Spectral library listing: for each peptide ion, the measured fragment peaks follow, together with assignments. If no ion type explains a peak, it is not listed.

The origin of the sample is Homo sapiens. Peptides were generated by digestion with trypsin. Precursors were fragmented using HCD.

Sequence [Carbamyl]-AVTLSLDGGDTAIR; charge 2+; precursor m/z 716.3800
mass=115.051;height=0.194 (b1), mass=155.081;height=0.113 (int TA-H2O), mass=158.092;height=0.054 (y1-NH3), mass=173.092;height=0.042 (int TA), mass=173.128;height=0.164 (int VT-CO),
mass=175.119;height=0.523 (y1), mass=183.113;height=0.117 (int VT-H2O), mass=185.129;height=0.044 (int AI), mass=186.124;height=0.135 (a2), mass=187.144;height=0.342 (int TL-CO),
mass=197.129;height=0.045 (int TL-H2O), mass=201.123;height=0.163 (int VT), mass=214.119;height=0.529 (b2), mass=215.139;height=0.111 (int TL), mass=271.177;height=0.095 (y2-NH3),
mass=284.160;height=0.183 (int TLS-H2O), mass=288.203;height=0.048 (y2), mass=297.156;height=1.000 (b3-H2O), mass=302.171;height=0.045 (int TLS), mass=315.166;height=0.323 (b3),
mass=359.239;height=0.042 (y3), mass=410.240;height=0.159 (b4-H2O), mass=460.288;height=0.621 (y4), mass=558.290;height=0.042 (y5-NH3), mass=632.337;height=0.043 (y6),
mass=689.358;height=0.940 (y7), mass=804.384;height=0.438 (y8), mass=917.470;height=0.204 (y9), mass=986.488;height=0.051 (y10-H2O), mass=1004.499;height=0.568 (y10),
mass=1117.581;height=0.129 (y11)
How sure: 0.99

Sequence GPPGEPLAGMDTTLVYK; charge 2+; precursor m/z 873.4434
mass=127.087;height=1.000 (a2), mass=129.103;height=0.119 (y1-H2O), mass=136.076;height=0.080 (imm. Y), mass=147.113;height=0.106 (y1), mass=155.082;height=0.676 (b2),
mass=187.072;height=0.061 (int GE), mass=234.126;height=0.042 (b3-H2O), mass=252.136;height=0.236 (b3), mass=266.116;height=0.073 (int PGE-H2O), mass=284.125;height=0.270 (int PGE),
mass=309.157;height=0.192 (b4), mass=310.178;height=0.258 (y2), mass=410.206;height=0.072 (a5), mass=420.190;height=0.063 (b5-H2O), mass=438.200;height=0.431 (b5),
mass=719.380;height=0.082 (b8), mass=724.428;height=0.117 (y6), mass=1027.514;height=0.215 (y9), mass=1308.681;height=0.481 (y12)
How sure: 0.98

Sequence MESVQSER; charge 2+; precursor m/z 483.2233
mass=101.071;height=0.011 (imm. Q), mass=102.055;height=0.051 (imm. E), mass=104.053;height=0.303 (imm. M), mass=159.113;height=0.041 (int SV-CO), mass=175.119;height=0.057 (y1),
mass=187.108;height=0.027 (int SV), mass=233.096;height=0.417 (a2), mass=261.091;height=0.340 (b2), mass=297.155;height=0.010 (int SVQ-H2O), mass=315.166;height=0.022 (int SVQ),
mass=330.112;height=0.063 (b3-H2O), mass=348.123;height=0.078 (b3), mass=391.194;height=0.153 (y3), mass=429.180;height=0.039 (b4-H2O), mass=474.217;height=0.011 (precursor-H2O++),
mass=501.242;height=0.025 (y4-H2O), mass=502.226;height=0.031 (y4-NH3), mass=519.253;height=0.290 (y4), mass=618.321;height=0.144 (y5), mass=687.343;height=0.021 (y6-H2O),
mass=705.353;height=1.000 (y6), mass=816.386;height=0.098 (y7-H2O), mass=834.396;height=0.353 (y7)
How sure: 0.99

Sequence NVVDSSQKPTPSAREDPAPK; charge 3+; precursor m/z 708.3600
mass=101.071;height=0.036 (imm. Q), mass=129.102;height=0.188 (y1-H2O), mass=141.102;height=0.091 (int PA-CO), mass=147.112;height=0.090 (y1), mass=169.097;height=0.163 (int PA),
mass=186.123;height=1.000 (a2), mass=214.118;height=0.572 (b2), mass=216.097;height=0.038 (int SQ), mass=226.154;height=0.148 (y2-H2O), mass=244.165;height=0.906 (y2),
mass=313.185;height=0.120 (b3), mass=412.254;height=0.974 (y4), mass=633.324;height=0.087 (y12++), mass=637.324;height=0.079 (y18+++), mass=656.296;height=0.061 (int PSARED),
mass=697.376;height=0.065 (y13++), mass=702.684;height=0.033 (precursor-NH3+++), mass=847.901;height=0.082 (b16-NH3++), mass=848.427;height=0.117 (y16++), mass=856.412;height=0.398 (b16++),
mass=905.944;height=0.149 (y17++), mass=955.480;height=0.349 (b9), mass=1067.545;height=0.040 (y10), mass=1265.643;height=0.383 (y12)
How sure: 0.99